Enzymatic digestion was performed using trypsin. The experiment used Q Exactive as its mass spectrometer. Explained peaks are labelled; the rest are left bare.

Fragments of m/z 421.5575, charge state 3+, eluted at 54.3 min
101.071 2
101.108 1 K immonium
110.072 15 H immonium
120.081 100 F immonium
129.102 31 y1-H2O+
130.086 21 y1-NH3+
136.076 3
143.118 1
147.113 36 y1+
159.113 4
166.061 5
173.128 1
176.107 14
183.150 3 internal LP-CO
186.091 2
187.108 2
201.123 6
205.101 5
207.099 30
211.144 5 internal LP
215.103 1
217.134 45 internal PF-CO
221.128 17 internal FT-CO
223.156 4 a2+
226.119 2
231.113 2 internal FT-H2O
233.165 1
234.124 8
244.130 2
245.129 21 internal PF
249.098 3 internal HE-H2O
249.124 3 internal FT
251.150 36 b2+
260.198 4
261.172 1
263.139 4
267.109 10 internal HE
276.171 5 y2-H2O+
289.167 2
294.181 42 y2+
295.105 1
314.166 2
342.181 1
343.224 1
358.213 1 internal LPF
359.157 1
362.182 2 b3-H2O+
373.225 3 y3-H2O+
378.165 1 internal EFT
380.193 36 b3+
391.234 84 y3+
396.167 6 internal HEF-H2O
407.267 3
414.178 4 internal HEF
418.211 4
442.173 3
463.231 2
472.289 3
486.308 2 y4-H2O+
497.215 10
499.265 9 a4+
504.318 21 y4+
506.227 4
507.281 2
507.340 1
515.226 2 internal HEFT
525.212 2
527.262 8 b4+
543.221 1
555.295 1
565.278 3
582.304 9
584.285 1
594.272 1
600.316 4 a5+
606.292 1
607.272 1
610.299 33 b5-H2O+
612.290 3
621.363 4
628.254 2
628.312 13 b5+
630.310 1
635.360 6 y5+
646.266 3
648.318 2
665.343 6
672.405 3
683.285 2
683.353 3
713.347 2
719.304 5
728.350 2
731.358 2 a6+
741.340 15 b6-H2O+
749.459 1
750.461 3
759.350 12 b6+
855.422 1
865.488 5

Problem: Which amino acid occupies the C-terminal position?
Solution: The residue is lysine (K).

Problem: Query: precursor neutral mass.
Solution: Neutral mass: 1261.651 Da; formula: (m/z − 1.00728) × 3.

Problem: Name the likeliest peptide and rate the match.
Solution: LHEFTMLPFK
Probability: 99%